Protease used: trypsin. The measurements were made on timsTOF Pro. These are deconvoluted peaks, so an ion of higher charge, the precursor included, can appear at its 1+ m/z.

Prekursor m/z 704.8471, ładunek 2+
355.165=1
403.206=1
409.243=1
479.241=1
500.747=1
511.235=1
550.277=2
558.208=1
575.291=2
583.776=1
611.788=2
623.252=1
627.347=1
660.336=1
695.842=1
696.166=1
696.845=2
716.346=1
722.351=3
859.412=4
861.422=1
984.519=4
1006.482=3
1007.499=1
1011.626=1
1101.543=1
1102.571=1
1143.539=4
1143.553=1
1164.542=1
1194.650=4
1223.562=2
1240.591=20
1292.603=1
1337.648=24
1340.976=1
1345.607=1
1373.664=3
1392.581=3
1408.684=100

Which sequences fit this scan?
APPHFHFGQTNR
Chance of being right: 0.99

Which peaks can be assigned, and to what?
b(4)	403.206
PPHF internal	479.241
b(5)	550.277
y(5)	575.291
y(10)-H2O++	611.788
parent-H2O++	695.842
y(6)	722.351
y(7)	859.412
y(8)	1006.482
y(9)	1143.539
y(10)-NH3	1223.562
y(10)	1240.591
y(11)	1337.648
parent	1408.684

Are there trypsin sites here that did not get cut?
The peptide contains none.

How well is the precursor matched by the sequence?
The m/z should be 704.8471 in theory, so the error is 0.0 ppm.

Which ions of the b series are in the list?
b4 and b5.